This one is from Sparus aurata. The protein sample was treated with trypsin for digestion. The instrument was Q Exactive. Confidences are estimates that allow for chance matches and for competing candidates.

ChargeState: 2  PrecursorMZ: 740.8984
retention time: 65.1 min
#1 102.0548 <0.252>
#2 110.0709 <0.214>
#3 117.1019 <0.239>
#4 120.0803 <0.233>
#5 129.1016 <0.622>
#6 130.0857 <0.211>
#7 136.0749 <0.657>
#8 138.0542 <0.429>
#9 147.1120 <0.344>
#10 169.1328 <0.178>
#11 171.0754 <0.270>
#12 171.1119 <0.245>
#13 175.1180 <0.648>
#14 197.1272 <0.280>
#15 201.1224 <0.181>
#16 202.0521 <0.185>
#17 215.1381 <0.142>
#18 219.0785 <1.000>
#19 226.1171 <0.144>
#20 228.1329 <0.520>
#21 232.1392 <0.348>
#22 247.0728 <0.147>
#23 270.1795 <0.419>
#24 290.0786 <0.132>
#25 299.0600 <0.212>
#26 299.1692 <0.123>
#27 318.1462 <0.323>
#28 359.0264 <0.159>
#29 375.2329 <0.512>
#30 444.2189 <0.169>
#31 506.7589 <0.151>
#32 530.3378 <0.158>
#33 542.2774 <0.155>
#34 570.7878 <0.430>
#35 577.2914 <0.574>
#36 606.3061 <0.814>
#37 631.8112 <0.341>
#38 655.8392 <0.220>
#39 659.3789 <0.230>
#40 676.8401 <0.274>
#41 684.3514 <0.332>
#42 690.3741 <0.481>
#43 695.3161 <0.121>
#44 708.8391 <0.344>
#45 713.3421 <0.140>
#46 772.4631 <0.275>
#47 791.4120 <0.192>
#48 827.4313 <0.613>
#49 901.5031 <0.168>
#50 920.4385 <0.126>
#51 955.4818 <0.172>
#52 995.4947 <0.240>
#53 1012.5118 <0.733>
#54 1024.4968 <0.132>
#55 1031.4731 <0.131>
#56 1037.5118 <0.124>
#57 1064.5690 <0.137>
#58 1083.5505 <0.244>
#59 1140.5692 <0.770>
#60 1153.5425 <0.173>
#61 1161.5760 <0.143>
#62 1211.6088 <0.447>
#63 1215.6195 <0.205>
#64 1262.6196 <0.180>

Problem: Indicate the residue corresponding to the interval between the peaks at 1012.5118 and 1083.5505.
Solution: The spacing comes out at 71.0387. That corresponds to alanine (A), residue mass 71.0371.

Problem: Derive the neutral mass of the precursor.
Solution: First m/z − 1.00728, then × 2: 1479.782 Da.

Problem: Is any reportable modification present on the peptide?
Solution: Negative.

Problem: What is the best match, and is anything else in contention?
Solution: LGVAGAGQHISDSLR
Probability correct: 99%

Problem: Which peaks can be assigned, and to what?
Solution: 110.0709 = H immonium, 171.1119 = b2, 175.1180 = y1, 201.1224 = internal-IS, 270.1795 = b3, 299.1692 = internal-VAGA, 375.2329 = y3, 506.7589 = y9++, 542.2774 = y10++, 570.7878 = y11++, 577.2914 = y5, 606.3061 = y12++, 655.8392 = y13++, 684.3514 = y14++, 690.3741 = y6, 791.4120 = b9, 827.4313 = y7, 955.4818 = y8, 1012.5118 = y9, 1083.5505 = y10, 1140.5692 = y11, 1211.6088 = y12
Probable second peptide in the scan: VQVERDPEAEYEIENLKR, charge 3, m/z 739.71; its peaks: 228.1329 = b2, 530.3378 = y4, 659.3789 = y5, 772.4631 = y6, 901.5031 = y7, 1024.4968 = b9, 1064.5690 = y8, 1153.5425 = b10